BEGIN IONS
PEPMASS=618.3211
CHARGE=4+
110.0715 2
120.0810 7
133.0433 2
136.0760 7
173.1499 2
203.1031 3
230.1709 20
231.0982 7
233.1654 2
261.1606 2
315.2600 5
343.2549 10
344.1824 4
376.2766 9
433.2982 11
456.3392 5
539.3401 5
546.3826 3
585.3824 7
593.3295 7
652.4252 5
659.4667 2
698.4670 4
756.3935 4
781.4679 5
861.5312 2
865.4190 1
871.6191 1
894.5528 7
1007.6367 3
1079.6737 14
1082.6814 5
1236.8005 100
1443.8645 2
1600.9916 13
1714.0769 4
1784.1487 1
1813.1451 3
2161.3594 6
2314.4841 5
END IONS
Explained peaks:
- 230.1709: cleaved tag
- 433.2982: y2
- 376.2766: y1
- 136.0760: imm. Y
- 231.0982: b2
- 120.0810: imm. F
- 593.3295: y3
- 756.3935: y4
- 344.1824: b3
- 203.1031: a2
- 133.0433: imm. C(cam)
- 110.0715: imm. H
Rank 1: TELFIAAEGIHTGQFVYC[+57.0215]GK[+229.1629]
How sure: 90%
Could also be: -
Modifications: carbamidomethylation on C18 and a TMT 6/10/11-plex tag on K20; Calculated monoisotopic mass: 2469.2565 Da; Error: -0.5 ppm; Matched intensity: 27%; Bond coverage: 6 of 19; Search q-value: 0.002; Source protein: Large ribosomal subunit protein uL2 (RPL8, P62917); Precursor neutral mass: 2469.255 Da; Order taken from the database: T1-E2, F4-V16

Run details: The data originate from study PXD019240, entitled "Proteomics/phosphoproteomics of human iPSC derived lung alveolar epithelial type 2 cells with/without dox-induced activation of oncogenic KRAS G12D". The sample under study is from Homo sapiens. Sample conditions: strain: iPSC line with NKX2-1 GFP and SFTPC tdTomato reporters; material: iPSC-derived alveolar epithelial type 2 cells; genotype: doxycycline-inducible KRAS G12D in AAVS1; extract: whole proteome; tmt mix: doxycycline vs vehicle. Protein digestion was performed with trypsin. Analysis was carried out on Q Exactive HF-X. Fragments with a clear isotope pattern were recalculated as singly charged ions.